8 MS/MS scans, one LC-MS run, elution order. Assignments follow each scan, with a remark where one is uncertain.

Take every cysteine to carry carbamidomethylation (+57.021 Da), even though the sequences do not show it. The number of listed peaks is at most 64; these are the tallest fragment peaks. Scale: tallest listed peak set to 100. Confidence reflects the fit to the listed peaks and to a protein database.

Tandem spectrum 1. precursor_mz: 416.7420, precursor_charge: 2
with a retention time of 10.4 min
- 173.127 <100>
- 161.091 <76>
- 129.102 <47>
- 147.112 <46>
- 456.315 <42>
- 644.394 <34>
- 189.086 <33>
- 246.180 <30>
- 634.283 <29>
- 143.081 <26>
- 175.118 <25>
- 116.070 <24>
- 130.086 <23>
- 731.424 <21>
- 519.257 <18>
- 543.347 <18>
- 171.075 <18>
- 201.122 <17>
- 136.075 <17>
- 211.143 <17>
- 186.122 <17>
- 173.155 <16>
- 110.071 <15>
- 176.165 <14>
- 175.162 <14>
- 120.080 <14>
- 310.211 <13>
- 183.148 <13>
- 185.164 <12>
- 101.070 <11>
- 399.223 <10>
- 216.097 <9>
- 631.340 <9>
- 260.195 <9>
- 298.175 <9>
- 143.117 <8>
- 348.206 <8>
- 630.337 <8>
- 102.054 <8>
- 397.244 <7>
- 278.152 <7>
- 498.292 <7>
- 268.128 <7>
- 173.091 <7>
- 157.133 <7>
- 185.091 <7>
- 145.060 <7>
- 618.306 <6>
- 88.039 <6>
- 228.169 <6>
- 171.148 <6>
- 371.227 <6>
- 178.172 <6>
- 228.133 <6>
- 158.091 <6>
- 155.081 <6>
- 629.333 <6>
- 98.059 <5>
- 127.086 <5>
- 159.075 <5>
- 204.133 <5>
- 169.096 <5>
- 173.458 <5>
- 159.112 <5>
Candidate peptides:
1. TSTSPIVK [95%]
Chemical formula: C36H65N9O13
Explained peaks:
m/z 129.102: y1-H2O
m/z 130.086: y1-NH3
m/z 147.112: y1
m/z 161.091: a2
m/z 171.075: b2-H2O
m/z 189.086: b2
m/z 228.169: y2-H2O
m/z 246.180: y2
m/z 298.175: int SPI
m/z 310.211: int PIV
m/z 397.244: int SPIV
m/z 399.223: int TSPI
m/z 456.315: y4
m/z 543.347: y5
m/z 644.394: y6
m/z 731.424: y7

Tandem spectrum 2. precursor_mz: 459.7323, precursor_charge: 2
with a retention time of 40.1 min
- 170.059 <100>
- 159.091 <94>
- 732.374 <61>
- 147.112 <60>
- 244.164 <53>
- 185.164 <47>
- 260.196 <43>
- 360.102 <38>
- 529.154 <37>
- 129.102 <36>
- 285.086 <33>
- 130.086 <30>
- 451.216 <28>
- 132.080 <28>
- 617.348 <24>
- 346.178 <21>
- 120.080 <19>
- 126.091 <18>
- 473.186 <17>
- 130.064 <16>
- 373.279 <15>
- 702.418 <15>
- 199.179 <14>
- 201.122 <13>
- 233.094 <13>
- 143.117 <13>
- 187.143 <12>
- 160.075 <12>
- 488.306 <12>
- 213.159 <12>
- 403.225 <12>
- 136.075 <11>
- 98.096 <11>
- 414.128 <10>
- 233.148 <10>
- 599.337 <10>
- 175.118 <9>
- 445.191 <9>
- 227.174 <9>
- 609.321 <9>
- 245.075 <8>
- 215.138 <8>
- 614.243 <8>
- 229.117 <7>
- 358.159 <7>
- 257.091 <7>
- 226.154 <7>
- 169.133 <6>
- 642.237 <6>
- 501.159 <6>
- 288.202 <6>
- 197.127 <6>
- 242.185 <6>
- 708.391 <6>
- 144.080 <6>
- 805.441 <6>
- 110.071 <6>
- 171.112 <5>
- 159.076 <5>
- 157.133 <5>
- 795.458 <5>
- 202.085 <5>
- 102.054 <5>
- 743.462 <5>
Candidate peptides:
1. WDDEILK [90%]
Chemical formula: C42H63N9O14
Explained peaks:
m/z 102.054: immonium E
m/z 129.102: y1-H2O
m/z 130.086: y1-NH3
m/z 147.112: y1
m/z 159.091: immonium W
m/z 242.185: y2-H2O
m/z 260.196: y2
m/z 358.159: int DEI
m/z 360.102: int DDE
m/z 373.279: y3
m/z 451.216: precursor-NH3++
m/z 473.186: int DDEI
m/z 599.337: y5-H2O
m/z 617.348: y5
m/z 732.374: y6

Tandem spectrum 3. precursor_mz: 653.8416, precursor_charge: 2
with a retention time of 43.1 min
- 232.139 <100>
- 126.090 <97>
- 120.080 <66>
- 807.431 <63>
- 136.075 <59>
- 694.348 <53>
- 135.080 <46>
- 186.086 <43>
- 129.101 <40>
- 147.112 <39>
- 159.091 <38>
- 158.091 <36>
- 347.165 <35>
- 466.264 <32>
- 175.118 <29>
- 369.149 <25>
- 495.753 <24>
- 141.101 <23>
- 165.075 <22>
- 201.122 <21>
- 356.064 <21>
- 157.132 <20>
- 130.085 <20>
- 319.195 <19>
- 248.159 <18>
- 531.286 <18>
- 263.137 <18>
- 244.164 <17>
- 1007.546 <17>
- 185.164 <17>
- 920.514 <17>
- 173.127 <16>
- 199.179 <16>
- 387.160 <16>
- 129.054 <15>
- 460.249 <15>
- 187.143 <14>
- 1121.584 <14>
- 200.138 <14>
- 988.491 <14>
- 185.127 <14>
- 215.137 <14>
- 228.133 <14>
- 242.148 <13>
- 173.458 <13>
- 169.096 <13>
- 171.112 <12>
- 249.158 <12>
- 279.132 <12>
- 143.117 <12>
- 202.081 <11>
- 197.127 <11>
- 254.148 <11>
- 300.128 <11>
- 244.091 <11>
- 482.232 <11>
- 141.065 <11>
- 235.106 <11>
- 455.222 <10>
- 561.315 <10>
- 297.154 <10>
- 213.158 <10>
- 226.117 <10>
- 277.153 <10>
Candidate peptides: not identified

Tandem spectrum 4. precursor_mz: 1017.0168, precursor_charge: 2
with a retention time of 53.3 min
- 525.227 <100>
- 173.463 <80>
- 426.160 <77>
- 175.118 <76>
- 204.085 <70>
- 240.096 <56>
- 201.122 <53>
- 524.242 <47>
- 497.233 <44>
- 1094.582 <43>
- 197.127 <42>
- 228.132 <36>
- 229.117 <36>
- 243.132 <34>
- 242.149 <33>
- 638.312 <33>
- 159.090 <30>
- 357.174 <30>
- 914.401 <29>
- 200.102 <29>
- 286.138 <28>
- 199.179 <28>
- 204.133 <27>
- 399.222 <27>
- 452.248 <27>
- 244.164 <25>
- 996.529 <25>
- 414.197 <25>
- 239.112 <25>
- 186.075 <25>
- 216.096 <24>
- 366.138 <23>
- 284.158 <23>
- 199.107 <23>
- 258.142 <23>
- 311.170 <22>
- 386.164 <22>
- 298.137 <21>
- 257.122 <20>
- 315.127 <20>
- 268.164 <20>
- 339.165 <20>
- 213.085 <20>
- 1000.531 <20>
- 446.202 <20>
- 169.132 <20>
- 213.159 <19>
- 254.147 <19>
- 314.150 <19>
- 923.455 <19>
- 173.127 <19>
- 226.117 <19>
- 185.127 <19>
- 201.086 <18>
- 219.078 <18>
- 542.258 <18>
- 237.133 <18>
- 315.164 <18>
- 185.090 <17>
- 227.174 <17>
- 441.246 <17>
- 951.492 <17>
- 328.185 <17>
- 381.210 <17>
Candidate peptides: no confident match

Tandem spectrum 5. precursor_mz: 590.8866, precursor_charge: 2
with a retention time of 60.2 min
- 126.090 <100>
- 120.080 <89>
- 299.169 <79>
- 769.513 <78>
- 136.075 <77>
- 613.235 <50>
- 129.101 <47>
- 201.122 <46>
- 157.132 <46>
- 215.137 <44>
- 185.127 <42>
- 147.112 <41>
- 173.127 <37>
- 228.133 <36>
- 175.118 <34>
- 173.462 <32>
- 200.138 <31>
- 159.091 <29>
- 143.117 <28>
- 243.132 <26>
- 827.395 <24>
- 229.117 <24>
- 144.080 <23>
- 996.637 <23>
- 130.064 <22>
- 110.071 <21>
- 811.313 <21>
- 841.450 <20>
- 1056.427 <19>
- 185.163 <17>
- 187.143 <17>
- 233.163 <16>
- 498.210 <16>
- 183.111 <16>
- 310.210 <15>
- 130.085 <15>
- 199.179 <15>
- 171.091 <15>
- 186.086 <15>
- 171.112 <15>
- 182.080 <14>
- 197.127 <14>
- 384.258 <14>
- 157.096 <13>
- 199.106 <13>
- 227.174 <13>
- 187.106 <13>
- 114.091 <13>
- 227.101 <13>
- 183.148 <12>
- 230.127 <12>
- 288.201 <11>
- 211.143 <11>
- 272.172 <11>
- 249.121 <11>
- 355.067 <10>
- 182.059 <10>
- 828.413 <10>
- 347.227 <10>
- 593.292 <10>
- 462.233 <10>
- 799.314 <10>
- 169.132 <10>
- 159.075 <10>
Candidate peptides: no reliable match

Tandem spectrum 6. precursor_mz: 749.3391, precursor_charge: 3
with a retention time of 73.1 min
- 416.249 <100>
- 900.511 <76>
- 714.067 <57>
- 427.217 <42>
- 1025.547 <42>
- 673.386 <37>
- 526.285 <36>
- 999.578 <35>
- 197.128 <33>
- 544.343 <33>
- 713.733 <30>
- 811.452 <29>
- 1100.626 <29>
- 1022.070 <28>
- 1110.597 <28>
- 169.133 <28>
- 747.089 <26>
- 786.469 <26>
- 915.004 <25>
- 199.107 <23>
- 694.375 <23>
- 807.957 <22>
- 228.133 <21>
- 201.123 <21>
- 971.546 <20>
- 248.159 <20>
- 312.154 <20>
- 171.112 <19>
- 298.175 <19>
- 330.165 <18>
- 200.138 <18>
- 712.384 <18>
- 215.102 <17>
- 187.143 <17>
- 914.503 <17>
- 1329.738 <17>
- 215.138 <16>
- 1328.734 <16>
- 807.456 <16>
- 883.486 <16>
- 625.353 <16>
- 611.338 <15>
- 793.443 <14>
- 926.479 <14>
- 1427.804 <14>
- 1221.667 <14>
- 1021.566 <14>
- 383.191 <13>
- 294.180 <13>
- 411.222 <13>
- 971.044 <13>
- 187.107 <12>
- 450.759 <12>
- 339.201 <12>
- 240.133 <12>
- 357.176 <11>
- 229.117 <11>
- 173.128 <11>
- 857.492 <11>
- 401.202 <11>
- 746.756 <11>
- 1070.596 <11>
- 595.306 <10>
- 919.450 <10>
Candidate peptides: none found

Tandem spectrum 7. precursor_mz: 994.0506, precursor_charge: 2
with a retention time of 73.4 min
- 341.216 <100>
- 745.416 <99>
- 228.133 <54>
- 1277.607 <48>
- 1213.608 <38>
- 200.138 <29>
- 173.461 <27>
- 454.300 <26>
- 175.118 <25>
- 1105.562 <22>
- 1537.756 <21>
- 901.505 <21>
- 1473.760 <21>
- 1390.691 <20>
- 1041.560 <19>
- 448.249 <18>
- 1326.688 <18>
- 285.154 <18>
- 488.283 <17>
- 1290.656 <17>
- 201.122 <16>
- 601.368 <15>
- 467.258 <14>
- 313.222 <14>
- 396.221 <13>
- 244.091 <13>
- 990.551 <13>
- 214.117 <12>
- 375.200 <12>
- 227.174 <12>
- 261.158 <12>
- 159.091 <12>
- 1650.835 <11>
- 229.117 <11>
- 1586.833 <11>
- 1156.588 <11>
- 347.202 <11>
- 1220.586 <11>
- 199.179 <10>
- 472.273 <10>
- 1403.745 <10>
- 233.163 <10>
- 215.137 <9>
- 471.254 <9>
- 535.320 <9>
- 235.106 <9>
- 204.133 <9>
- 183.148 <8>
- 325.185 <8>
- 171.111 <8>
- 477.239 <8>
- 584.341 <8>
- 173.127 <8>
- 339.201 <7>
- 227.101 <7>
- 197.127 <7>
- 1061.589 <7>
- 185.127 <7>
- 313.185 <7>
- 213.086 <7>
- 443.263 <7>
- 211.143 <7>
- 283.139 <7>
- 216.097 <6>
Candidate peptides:
1. AAAAVSIIGGADGPTSIFLAGK [90%]
Chemical formula: C89H147N23O28
Explained peaks:
m/z 204.133: y2
m/z 214.117: b3
m/z 285.154: b4
m/z 471.254: b6
m/z 535.320: y5
m/z 584.341: b7
m/z 990.551: y10
m/z 1290.656: y14
m/z 1403.745: y15
m/z 1586.833: y17-NH3

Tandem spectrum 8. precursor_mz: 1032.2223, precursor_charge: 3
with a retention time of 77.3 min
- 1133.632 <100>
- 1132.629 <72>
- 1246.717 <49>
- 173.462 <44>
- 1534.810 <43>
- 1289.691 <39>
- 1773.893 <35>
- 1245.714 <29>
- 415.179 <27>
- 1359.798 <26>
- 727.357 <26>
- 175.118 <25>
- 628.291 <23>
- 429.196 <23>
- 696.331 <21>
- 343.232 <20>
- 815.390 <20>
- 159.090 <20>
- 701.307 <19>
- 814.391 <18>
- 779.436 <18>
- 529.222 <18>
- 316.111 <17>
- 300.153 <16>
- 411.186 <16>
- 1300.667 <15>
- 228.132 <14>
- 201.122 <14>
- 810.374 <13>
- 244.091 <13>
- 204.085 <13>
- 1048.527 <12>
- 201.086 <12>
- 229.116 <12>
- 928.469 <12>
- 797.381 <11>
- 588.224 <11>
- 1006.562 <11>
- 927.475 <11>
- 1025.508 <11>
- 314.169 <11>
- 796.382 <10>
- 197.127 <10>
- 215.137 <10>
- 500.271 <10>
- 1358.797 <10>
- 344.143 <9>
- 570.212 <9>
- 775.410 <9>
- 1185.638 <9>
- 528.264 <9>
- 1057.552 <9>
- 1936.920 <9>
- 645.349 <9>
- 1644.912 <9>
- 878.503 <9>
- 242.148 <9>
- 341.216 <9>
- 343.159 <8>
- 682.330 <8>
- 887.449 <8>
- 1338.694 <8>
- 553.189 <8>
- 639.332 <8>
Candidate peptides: none found

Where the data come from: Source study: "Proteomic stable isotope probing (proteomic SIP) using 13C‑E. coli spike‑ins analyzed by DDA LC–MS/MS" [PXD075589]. Experimental condition: organism: mouse gut microbiome with Escherichia coli spike-in; material: feces peptides spiked with E. coli peptides; treatment: 13C-labeled E. coli peptide spike-in; dose: 50 atom% 13C. Proteins were subjected to digestion with trypsin. The instrument in this experiment was Orbitrap Fusion; ions were fragmented by HCD.